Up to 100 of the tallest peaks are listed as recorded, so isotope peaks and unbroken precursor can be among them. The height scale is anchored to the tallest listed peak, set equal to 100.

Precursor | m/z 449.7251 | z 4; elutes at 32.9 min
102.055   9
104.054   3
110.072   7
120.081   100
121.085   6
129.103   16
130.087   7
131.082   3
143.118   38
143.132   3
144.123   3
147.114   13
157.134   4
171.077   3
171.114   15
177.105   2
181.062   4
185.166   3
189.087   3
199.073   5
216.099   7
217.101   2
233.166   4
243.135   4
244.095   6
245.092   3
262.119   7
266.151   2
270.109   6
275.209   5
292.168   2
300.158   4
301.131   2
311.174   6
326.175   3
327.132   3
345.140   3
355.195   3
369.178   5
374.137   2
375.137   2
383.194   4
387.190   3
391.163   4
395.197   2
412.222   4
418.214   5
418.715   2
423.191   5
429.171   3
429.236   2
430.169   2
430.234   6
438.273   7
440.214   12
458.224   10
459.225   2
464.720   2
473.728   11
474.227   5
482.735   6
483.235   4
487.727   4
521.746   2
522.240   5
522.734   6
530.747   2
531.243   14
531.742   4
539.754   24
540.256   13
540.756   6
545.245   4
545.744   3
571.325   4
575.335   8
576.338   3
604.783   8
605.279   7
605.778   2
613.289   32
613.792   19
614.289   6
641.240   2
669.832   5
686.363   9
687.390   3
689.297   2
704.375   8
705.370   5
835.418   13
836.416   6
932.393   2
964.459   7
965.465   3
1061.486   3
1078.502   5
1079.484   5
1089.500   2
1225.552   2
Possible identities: {"GLESAIFNEMEHYKK": "99%"}
Modified residues: none; Formula: C80H122N20O25S; Theoretical neutral mass: 1794.8611 Da; Mass error: +5.7 ppm; Backbone bonds with an ion: 13 of 14; Source protein: Aminotransferase (SAMN02745219_00355, A0A1M6B9D4); Stretches of unproven order: G1-L2
Peak assignments: 120.081 is F immonium, 143.118 is a2, 613.289 is y9 2+, 539.754 is y8 2+, 613.792 is y9 2+ isotope, 129.103 is y1-H2O, 171.114 is b2, 531.243 is y8-NH3 2+, 835.418 is y6, 147.114 is y1, 540.256 is y8 2+ isotope, 440.214 is b5-H2O, 473.728 is y7-H2O 2+, 458.224 is b5, 102.055 is E immonium, 686.363 is y5-H2O, 704.375 is y5, 604.783 is y9-NH3 2+, 575.335 is y4, 262.119 is int FN, 605.279 is y9-NH3 2+ isotope, 216.099 is int NE-CO, 110.072 is H immonium, 964.459 is y7, 438.273 is y3, 130.087 is y1-NH3, 836.416 is y6 isotope, 482.735 is y7 2+, 430.234 is a5, 540.756 is y8 2+ 2nd isotope, 614.289 is y9 2+ 2nd isotope, 121.085 is F immonium isotope, 244.095 is int NE, 1078.502 is y8, 275.209 is y2, 474.227 is y7-H2O 2+ isotope, 369.178 is b4-H2O, 418.214 is y6 2+, 669.832 is y10 2+, 531.742 is y8-NH3 2+ isotope, 391.163 is int FNE, 243.135 is int LE, 483.235 is y7 2+ isotope, 300.158 is b3, 144.123 is a2 isotope, 387.190 is b4, 965.465 is y7 isotope, 104.054 is M immonium, 1061.486 is y8-NH3, 576.338 is y4 isotope, 217.101 is int NE-CO isotope, 530.747 is y8-H2O 2+, 301.131 is int HY, 459.225 is b5 isotope, 292.168 is int YK, 418.715 is y6 2+ isotope, 375.137 is int NEM, 605.778 is y9-NH3 2+ 2nd isotope

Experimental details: The sample was prepared from Desulfofundulus sp. TPOSR. Sample details: strain: TPOSR (DSM 110707); genome: GCF_011393055.1; material: cells; treatment: lactate (20 mM) as electron donor; time: mid-exponential phase. The protein sample was treated with trypsin for digestion. Spectra from Orbitrap Exploris 480, fragmentation method HCD.